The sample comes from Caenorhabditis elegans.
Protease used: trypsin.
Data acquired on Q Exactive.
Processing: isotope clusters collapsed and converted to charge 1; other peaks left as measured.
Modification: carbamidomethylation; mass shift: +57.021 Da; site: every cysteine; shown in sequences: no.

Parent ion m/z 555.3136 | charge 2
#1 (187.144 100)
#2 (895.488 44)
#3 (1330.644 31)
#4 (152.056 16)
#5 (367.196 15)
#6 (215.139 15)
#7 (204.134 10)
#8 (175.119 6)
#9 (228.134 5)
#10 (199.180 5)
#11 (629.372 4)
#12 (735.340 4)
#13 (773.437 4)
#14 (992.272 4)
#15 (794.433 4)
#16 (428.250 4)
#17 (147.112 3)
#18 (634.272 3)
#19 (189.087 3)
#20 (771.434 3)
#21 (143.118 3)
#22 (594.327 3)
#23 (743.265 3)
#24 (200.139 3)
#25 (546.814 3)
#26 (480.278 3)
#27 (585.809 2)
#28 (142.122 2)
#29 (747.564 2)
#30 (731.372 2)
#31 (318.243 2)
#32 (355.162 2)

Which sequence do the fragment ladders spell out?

The 2+ precursor ion, m/z 555.3136, has neutral mass 1108.613 Da.

Series: y; read from: C-terminus; start: water plus a proton (19.018):
y1 147.112: +128.094 = K
y2 204.134: +57.022 = G
y3 367.196: +163.062 = Y
y4 480.278: +113.082 = L/I
y5 594.327: +114.049 = N
y7 794.433: +200.106 = tentatively L/I + S, or T + V, order unknown
y8 895.488: +101.055 = T
Taking the last y ion from MH+ leaves 214.13 = tentatively L/I + T, order unknown

Putting the steps together: [214.13 Da]T[200.106 Da]NLYGK. This is not a full sequence. Mass does not tell L from I, so L stands for either.

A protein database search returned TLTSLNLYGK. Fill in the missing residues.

TL weighs 214.132, for the gap of 214.13.
SL weighs 200.116, for the gap of 200.106.
The peptide's calculated mass is 1108.613 Da.

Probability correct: 99%
Labelled peaks: y1 147.112; y2 204.134; y3 367.196; y4 480.278; y5 594.327; y7 794.433; y8 895.488; b2 215.139; a2 187.144; internal-TS 189.087; internal-LN-CO 200.139; internal-LN 228.134; internal-SLNL 428.250